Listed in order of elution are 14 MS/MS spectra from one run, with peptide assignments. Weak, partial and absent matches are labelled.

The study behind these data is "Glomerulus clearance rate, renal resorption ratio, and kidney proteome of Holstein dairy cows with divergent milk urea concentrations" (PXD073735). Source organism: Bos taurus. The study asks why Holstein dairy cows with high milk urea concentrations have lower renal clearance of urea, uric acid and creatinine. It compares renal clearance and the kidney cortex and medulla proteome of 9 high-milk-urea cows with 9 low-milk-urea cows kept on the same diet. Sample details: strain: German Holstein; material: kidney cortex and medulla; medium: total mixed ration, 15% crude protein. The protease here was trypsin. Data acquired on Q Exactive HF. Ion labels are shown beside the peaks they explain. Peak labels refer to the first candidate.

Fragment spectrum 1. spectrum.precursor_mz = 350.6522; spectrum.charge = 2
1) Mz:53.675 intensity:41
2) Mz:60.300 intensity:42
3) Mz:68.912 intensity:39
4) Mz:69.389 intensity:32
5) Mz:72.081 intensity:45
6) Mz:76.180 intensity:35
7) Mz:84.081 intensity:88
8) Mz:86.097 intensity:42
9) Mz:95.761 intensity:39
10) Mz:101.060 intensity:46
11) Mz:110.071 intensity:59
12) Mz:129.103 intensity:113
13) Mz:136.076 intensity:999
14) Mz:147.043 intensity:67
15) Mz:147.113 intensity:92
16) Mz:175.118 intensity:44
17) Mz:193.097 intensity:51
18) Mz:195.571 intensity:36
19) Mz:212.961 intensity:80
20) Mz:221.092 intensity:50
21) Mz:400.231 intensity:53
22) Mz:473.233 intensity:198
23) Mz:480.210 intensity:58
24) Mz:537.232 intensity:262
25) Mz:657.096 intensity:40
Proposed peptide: no peptide assigned
Neutral mass: 699.290 Da

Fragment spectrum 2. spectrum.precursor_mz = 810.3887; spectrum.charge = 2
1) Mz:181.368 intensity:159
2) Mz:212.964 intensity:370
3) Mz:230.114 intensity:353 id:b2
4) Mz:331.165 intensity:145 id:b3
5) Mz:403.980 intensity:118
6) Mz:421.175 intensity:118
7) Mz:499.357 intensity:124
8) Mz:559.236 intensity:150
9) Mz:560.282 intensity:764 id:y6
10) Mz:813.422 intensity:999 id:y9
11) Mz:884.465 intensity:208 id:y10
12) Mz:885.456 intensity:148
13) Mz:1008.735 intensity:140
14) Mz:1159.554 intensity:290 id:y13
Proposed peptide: TQTESSTAPGVPSGGSR at M+1
P(correct): 0.90
PTMs: none | Elemental formula: C64H107N21O28 | Cleavages seen: 6 of 16 | From protein: 3-phosphoinositide-dependent protein kinase 1 (PDPK1, A0AAA9S663) | Location: 31-47 | Neutral mass: 1618.763 Da (M+1 peak) | Stretches of unproven order: T1-Q2, S5-T7, P9-V11, P12-R17

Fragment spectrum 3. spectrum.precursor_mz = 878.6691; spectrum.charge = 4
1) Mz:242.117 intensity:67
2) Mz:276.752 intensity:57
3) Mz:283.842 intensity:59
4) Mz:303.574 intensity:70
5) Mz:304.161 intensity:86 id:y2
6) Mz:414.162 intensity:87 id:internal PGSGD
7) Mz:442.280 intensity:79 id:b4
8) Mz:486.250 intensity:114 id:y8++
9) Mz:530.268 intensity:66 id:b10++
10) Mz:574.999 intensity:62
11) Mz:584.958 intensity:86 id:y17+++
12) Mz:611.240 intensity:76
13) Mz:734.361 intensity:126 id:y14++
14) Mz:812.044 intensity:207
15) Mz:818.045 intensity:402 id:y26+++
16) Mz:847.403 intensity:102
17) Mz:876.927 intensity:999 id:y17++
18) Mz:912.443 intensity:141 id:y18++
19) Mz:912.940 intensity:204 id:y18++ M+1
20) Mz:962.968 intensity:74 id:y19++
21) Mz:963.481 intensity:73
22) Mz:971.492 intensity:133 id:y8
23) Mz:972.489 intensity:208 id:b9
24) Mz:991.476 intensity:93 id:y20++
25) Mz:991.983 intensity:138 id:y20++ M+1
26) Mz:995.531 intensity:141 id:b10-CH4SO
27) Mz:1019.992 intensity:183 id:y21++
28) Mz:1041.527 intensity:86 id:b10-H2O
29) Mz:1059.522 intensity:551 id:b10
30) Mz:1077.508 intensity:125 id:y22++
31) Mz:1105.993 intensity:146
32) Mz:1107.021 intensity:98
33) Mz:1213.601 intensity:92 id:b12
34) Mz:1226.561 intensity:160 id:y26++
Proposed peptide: VSVRPQM[+15.9949]SASPGSGDGGTAPSTPVAGGDERPGVEER at M+1
P(correct): 0.90
PTMs: oxidation on M7 | Elemental formula: C142H232N46O56S | Cleavages seen: 13 of 35 | Neutral mass: 3510.647 Da (M+1 peak) | Stretches of unproven order: V1-R4, P5-A9, P11-G12, S13-G14, P20-T22, P23-D28, E29-E34, E35-R36

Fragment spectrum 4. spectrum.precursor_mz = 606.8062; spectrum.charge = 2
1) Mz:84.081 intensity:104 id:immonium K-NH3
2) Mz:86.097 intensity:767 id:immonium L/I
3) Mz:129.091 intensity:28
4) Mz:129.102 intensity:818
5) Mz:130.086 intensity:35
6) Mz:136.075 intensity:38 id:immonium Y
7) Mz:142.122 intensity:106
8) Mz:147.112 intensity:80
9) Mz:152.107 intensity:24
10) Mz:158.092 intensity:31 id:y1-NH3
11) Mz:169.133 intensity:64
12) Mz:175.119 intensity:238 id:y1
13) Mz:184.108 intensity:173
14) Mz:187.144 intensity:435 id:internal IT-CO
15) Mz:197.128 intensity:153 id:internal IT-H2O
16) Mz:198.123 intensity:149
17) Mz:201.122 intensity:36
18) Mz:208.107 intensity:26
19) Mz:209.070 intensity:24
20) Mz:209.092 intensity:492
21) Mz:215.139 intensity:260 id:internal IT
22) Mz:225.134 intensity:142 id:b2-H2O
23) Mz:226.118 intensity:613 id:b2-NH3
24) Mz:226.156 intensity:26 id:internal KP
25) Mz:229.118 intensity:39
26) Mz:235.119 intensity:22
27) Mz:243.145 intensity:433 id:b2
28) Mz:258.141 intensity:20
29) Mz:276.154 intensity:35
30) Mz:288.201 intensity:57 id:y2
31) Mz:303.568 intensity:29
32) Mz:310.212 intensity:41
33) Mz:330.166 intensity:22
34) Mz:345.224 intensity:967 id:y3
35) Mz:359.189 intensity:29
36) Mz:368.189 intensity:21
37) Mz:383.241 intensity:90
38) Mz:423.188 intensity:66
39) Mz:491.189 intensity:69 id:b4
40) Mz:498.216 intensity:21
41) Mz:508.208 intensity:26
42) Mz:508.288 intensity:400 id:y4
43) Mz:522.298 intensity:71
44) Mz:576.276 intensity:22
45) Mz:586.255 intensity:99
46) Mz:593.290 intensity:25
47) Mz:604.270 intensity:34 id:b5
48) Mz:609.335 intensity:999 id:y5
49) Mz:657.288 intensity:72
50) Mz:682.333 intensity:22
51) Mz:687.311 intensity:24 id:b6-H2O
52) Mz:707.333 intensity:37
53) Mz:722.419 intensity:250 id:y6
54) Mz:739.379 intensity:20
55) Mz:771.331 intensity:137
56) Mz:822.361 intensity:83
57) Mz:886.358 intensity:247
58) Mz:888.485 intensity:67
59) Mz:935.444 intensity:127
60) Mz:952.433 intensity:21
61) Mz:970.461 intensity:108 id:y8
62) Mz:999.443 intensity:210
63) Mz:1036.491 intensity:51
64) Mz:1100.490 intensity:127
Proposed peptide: NKPC[+47.9847]ITYGLR
P(correct): 0.85
PTMs: trioxidation on C4 | Elemental formula: C51H85N15O17S | Cleavages seen: 7 of 9 | From protein: Cytosolic non-specific dipeptidase (CNDP2, Q3ZC84) | Location: 202-211 | Neutral mass: 1211.598 Da | Stretches of unproven order: N1-K2, P3-C4

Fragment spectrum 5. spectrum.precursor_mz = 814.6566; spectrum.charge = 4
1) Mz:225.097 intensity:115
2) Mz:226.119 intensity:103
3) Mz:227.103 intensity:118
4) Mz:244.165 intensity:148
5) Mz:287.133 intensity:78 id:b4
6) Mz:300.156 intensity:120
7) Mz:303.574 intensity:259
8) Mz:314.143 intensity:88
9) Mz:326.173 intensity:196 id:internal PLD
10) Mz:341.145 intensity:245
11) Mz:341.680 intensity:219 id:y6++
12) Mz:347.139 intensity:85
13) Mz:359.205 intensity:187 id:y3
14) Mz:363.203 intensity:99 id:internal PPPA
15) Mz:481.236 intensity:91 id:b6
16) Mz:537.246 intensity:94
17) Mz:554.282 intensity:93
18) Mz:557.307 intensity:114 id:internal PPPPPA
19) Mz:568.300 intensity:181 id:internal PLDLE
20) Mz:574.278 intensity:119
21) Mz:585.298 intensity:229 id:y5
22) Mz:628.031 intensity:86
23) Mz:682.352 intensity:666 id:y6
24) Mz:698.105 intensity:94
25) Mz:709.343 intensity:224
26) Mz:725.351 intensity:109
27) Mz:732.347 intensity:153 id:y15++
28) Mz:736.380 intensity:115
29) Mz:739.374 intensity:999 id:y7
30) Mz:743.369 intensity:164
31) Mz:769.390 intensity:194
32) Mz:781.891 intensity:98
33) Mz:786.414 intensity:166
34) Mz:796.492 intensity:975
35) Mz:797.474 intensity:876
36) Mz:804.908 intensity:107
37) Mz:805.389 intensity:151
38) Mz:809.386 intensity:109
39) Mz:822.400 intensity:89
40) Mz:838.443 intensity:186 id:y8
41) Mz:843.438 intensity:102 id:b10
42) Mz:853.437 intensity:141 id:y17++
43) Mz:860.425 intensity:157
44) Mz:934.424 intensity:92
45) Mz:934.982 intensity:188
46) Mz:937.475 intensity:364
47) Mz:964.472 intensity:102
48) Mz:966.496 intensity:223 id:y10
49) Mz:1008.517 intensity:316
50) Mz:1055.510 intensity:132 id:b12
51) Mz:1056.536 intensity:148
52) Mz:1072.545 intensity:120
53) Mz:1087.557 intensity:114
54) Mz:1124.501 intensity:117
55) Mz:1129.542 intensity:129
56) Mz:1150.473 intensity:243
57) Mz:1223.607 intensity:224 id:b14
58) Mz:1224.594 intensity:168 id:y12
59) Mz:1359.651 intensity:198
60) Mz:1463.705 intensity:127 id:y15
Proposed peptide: AAGSPPPPPAPDPAPLDLEPAAEEGAVGPPEPSR at M+2
P(correct): 0.90
PTMs: none | Elemental formula: C144H221N37O49 | Cleavages seen: 14 of 33 | From protein: Tether containing UBX domain for GLUT4 (ASPSCR1, F1MTZ8) | Location: 486-519 | Neutral mass: 3254.597 Da (M+2 peak) | Stretches of unproven order: A1-S4, P7-A10, P11-D12, P13-A14, P15-D17, L18-E19, P20-A22, G25-A26, P30-E31, P32-R34

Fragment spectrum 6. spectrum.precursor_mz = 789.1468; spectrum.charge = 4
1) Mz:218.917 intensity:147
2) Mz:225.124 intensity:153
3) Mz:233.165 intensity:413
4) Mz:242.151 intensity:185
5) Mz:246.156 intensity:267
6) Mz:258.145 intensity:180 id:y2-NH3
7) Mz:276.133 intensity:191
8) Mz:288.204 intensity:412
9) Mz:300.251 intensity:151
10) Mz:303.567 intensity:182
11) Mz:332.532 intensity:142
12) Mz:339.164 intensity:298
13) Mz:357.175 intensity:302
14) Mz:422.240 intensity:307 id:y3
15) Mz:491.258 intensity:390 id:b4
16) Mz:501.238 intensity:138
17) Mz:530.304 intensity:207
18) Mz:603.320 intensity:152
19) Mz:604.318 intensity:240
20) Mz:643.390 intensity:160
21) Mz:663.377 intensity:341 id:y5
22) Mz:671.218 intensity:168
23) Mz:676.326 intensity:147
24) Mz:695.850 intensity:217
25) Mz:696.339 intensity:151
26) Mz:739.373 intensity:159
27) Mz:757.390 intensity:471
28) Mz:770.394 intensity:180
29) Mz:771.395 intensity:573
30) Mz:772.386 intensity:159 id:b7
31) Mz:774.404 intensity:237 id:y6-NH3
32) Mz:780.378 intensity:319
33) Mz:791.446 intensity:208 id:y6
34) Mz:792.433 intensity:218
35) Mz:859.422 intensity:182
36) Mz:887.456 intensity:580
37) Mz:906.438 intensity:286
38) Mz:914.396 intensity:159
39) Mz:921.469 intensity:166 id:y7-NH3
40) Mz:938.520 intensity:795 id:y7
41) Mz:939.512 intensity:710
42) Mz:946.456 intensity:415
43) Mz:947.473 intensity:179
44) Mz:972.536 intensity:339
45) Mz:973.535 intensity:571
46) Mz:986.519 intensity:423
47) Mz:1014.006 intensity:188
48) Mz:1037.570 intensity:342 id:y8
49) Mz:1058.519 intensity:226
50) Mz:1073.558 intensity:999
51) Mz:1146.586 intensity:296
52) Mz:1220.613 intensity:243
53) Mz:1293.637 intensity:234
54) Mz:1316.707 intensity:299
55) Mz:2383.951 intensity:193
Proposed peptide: AKQYPPSTQVELQNDGAESAVFQQLFQK at M+2
P(correct): 0.55
Not ruled out: AKQYPPSTQVELQN[+0.9840]DGAESAVFQQLFQK at M+1 (0.25); AKQYPPSTQVELQ[+0.9840]NDGAESAVFQQLFQK at M+1 (0.05); AKQYPPSTQ[+0.9840]VELQNDGAESAVFQQLFQK at M+1 (0.05)
The extra dalton could be deamidation or an isotope peak.
From protein: Villin-1 (VIL1, Q3SZP7) | Location: 321-348 | Neutral mass: 3152.558 Da (M+2 peak)

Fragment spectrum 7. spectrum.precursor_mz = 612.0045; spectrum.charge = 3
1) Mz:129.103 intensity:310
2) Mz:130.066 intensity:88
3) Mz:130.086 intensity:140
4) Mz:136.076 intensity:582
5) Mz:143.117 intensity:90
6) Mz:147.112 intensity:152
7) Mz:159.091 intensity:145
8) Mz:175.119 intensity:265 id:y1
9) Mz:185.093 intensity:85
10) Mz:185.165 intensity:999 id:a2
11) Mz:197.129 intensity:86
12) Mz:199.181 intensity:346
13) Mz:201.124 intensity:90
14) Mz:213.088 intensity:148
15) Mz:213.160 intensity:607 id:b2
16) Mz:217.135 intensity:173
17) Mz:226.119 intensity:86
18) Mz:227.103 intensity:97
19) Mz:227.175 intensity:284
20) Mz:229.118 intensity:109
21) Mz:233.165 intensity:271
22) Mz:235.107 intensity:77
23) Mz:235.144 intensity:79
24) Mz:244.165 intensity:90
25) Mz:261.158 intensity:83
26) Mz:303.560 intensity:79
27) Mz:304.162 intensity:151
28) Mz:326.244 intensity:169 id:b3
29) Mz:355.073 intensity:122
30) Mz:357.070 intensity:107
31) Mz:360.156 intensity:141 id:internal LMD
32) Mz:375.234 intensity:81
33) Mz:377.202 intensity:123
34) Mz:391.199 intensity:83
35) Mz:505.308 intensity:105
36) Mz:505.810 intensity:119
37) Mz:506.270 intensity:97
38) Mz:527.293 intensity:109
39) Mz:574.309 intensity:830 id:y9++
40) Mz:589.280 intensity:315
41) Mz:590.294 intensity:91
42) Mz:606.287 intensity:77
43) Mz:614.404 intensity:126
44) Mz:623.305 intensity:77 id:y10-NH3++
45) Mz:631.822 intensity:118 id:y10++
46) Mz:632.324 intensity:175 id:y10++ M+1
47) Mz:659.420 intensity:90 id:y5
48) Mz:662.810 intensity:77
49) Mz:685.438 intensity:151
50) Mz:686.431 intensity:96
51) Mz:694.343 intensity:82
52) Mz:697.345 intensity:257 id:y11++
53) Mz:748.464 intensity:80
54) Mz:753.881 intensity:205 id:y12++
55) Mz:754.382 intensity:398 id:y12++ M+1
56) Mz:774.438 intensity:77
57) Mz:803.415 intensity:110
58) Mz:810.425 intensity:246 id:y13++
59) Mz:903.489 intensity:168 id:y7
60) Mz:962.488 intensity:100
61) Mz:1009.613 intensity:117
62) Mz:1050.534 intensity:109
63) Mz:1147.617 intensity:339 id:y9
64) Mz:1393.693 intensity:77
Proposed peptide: LVILMDPFEDDLKKR at M+2
P(correct): 0.99
PTMs: none | Elemental formula: C83H138N20O24S | Cleavages seen: 8 of 14 | From protein: Long-chain-fatty-acid--CoA ligase (ACSL5, A0AAA9U1A1) | Location: 241-255 | Neutral mass: 1832.992 Da (M+2 peak) | Stretches of unproven order: L1-V2, P7-F8, E9-D10, D11-K14

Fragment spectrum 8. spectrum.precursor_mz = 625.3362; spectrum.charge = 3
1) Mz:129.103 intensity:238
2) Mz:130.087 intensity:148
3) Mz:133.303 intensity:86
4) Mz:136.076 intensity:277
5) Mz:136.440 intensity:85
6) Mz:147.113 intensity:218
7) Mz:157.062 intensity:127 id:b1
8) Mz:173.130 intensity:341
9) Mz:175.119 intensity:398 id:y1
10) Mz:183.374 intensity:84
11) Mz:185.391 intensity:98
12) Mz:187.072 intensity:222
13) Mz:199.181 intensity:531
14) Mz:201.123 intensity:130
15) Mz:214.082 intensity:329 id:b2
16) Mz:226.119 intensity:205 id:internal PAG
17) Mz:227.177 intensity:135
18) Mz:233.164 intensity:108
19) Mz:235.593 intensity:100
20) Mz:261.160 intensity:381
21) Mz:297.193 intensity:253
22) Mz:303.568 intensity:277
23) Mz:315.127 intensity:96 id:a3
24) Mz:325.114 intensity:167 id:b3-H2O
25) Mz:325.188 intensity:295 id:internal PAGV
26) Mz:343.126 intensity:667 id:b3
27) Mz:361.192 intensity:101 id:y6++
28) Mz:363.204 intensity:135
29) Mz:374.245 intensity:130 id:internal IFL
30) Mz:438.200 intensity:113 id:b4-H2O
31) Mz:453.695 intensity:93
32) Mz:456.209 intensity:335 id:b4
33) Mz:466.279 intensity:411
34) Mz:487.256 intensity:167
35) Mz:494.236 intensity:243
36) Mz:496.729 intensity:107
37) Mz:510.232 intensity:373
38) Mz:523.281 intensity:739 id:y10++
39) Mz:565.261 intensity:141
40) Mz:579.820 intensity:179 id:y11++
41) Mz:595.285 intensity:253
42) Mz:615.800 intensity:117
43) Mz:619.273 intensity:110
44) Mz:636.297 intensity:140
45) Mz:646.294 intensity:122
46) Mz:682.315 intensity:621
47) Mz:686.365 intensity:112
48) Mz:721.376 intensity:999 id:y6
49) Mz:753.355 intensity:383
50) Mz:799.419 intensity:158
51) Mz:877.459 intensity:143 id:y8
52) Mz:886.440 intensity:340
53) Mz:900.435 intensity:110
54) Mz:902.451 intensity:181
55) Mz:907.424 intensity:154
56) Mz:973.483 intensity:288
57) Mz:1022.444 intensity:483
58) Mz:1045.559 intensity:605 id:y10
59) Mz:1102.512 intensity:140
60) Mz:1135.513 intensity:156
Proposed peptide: [+27.9949]-QGEIFLLPAGVPHSPQR
P(correct): 0.90
PTMs: formylation on the N-terminus | Elemental formula: C85H132N24O24 | Cleavages seen: 9 of 16 | From protein: 3-hydroxyanthranilate 3,4-dioxygenase (HAAO, Q0VCA8) | Location: 79-95 | Neutral mass: 1872.987 Da | Stretches of unproven order: F5-L6, P8-A9, G10-V11, P12-Q16

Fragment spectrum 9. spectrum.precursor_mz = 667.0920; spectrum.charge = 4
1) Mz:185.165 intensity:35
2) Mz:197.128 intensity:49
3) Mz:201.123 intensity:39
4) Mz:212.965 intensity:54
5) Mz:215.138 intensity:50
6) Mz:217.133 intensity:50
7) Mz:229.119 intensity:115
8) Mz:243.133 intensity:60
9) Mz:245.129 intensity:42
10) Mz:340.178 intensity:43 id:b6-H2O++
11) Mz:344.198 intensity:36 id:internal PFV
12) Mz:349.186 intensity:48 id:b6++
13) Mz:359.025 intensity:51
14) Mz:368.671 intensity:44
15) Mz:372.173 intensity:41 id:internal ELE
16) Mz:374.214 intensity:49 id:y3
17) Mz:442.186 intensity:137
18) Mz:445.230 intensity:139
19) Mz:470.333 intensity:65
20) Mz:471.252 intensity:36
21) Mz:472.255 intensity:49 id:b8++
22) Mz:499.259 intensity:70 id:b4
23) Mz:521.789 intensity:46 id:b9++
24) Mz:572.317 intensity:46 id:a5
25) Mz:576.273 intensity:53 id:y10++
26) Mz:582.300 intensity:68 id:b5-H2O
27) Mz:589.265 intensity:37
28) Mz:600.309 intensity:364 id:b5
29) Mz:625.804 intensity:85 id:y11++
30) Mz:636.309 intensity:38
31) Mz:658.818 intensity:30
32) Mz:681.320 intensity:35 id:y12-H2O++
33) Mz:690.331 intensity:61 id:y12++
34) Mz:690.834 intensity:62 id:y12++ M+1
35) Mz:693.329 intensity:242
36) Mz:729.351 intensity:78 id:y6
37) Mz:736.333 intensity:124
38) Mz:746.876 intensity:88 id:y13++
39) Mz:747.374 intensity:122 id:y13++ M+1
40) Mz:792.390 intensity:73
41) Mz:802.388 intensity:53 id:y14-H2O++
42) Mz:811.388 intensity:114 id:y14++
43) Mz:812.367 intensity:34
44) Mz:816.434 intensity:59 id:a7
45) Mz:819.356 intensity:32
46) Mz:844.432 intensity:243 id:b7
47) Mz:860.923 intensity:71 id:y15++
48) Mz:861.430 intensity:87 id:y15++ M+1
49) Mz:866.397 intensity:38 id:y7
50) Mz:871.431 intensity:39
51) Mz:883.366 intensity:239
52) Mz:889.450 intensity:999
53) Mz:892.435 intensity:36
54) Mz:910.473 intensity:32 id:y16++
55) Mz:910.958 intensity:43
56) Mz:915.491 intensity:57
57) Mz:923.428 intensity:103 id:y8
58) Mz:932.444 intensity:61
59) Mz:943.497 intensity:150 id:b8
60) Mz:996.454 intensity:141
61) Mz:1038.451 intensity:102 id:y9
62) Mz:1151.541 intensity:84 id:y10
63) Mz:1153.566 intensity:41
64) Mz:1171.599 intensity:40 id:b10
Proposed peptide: RDVQTPFVVELEVLDGHEPEAQR at M+2
P(correct): 0.99
PTMs: none | Elemental formula: C116H183N33O39 | Cleavages seen: 15 of 22 | From protein: Acyl-CoA thioesterase 4 (DNAL1, F1MS49) | Location: 96-118 | Neutral mass: 2664.339 Da (M+2 peak) | Stretches of unproven order: R1-Q4, E18-E20, A21-R23

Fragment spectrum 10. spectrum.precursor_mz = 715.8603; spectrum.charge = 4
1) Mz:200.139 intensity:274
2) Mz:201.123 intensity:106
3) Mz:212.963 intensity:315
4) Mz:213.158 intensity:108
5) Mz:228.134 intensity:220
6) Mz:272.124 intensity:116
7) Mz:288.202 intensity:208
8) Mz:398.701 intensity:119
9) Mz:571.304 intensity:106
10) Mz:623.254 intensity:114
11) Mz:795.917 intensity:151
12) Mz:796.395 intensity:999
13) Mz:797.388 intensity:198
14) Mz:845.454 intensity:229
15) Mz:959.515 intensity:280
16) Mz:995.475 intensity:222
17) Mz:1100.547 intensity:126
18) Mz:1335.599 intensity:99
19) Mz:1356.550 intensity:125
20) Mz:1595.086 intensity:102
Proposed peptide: no reliable match
Neutral mass: 2859.412 Da

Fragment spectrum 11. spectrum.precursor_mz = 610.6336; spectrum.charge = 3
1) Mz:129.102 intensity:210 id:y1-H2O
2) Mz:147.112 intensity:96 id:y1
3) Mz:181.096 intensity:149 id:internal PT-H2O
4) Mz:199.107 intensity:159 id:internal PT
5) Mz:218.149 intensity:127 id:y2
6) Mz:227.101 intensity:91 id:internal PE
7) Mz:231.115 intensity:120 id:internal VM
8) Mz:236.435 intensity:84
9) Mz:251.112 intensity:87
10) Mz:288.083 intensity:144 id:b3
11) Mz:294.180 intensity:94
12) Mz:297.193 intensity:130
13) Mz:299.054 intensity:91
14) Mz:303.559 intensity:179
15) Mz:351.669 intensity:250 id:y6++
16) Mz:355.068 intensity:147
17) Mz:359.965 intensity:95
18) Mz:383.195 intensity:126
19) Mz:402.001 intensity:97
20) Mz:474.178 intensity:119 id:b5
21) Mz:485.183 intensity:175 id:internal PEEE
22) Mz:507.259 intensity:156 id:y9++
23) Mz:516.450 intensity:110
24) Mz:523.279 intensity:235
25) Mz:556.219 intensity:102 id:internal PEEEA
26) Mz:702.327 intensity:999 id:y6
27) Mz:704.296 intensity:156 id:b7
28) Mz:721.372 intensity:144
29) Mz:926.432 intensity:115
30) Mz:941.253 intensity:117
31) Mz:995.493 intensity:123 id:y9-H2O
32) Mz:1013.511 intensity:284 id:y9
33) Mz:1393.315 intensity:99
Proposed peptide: N[+0.9840]GDSVMVLPTIPEEEAK
P(correct): 0.85
PTMs: deamidation on N1 | Elemental formula: C78H128N18O30S | Cleavages seen: 7 of 16 | From protein: Peroxiredoxin-6 (PRDX6, O77834) | Location: 183-199 | Neutral mass: 1828.879 Da | Stretches of unproven order: N1-D3, S4-V5, M6-V7, P9-I11, P12-E15

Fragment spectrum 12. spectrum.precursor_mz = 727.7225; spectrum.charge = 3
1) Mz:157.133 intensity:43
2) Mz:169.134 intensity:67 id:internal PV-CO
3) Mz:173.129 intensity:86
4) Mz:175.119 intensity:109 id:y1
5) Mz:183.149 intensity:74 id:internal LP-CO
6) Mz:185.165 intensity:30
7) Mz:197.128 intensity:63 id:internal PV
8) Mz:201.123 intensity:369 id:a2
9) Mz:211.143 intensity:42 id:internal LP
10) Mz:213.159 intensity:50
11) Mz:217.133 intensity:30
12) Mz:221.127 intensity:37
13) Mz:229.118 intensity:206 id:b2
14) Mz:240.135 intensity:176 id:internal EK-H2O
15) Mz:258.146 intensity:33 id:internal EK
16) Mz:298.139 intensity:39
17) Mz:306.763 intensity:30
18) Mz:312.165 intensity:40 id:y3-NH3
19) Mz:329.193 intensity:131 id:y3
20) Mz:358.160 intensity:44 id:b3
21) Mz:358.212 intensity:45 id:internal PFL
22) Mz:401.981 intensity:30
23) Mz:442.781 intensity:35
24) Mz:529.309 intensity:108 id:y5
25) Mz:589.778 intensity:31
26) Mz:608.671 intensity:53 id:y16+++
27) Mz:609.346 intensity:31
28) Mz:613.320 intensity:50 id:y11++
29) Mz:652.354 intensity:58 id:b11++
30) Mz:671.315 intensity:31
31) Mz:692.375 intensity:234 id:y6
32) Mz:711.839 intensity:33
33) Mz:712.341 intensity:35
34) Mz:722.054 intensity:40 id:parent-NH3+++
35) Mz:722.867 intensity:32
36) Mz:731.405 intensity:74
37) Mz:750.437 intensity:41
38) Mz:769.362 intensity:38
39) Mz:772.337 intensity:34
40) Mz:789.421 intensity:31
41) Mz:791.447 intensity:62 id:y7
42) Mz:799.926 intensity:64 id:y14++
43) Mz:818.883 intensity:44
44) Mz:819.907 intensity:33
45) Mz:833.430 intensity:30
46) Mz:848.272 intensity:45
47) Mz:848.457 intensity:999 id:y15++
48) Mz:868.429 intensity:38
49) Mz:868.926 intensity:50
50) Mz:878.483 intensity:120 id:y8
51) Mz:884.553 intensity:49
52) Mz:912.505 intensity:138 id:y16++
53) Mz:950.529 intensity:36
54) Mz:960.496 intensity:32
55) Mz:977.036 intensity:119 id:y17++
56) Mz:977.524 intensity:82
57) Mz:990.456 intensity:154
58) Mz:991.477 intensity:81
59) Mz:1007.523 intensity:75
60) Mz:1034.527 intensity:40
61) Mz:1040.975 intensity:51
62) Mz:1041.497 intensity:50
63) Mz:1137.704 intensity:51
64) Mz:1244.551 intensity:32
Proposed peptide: DLEKPFLLPVESVYSIPGR and a sodium ion in place of a proton (+21.982 Da), position not fixed by the fragments
P(correct): 0.90
From protein: Elongation factor Tu, mitochondrial (TUFM, P49410) | Location: 253-271 | Neutral mass: 2180.146 Da

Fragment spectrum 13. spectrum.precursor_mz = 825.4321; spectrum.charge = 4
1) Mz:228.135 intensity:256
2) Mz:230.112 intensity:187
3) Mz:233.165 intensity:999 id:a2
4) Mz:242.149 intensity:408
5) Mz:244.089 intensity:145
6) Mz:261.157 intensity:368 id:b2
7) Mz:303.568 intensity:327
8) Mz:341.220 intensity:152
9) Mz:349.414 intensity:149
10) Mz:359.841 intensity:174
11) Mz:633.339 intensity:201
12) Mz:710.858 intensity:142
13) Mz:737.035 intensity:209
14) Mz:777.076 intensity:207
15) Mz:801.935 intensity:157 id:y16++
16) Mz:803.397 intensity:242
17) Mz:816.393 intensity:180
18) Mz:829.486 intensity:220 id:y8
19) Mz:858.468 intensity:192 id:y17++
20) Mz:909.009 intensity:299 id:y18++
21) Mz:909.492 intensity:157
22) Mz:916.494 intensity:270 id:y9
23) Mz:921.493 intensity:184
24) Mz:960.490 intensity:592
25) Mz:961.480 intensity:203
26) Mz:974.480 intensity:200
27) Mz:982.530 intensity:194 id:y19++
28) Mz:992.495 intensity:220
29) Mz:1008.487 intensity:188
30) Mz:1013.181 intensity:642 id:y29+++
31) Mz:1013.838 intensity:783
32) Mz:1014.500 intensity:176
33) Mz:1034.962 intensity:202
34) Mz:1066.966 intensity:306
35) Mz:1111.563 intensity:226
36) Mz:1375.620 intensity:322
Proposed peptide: LFPDKESM[+15.9949]LDAAFTLAAEISSKSPVAVQSTK at M+1
P(correct): 0.60
Neutral mass: 3297.699 Da (M+1 peak)

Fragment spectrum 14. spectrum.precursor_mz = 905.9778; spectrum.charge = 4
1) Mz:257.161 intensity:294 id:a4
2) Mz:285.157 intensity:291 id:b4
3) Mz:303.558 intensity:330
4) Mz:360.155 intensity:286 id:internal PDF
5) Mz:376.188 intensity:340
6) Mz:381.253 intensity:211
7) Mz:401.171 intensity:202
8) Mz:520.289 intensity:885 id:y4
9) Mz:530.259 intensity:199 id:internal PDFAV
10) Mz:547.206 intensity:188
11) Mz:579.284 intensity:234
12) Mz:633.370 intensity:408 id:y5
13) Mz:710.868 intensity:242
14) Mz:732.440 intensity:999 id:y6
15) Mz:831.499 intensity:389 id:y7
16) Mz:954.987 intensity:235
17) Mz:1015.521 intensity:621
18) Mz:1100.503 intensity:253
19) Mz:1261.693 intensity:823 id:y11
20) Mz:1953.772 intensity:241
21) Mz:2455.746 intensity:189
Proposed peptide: GGAVPIGIGIGNADITEM[+15.9949]QTLSFVPDFAVVIPTFR at M+2
P(correct): 0.55
Neutral mass: 3619.882 Da (M+2 peak)